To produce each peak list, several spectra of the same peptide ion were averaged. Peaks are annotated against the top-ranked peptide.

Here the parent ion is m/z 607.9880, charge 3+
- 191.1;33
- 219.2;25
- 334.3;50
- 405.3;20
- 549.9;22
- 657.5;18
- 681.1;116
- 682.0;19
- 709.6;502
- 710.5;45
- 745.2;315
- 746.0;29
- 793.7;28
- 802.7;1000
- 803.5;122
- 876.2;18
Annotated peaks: 191.1 a2, 219.2 b2, 334.3 b3, 405.3 b4, 549.9 y11^2, 657.5 y6, 681.1 y13^2, 709.6 y14^2, 745.2 y15^2, 793.7 y16-18^2, 802.7 y16^2
Likeliest peptide: AFDAGFDASGLLGPLRSK (90%)
Calculated monoisotopic mass: 1820.9421 Da; Matched intensity: 90%; Source protein: Peroxisomal membrane associated protein 20 (pmp20, O14313); Residues: 104-121; Organism: Schizosaccharomyces pombe; Order not shown by the fragments: A1-F2, F6-D7, A8-L12, G13-K18

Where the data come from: Sample source (organism): Schizosaccharomyces pombe. Fragmentation | CID. Fragments were measured at unit resolution, so match them within 0.5 m/z.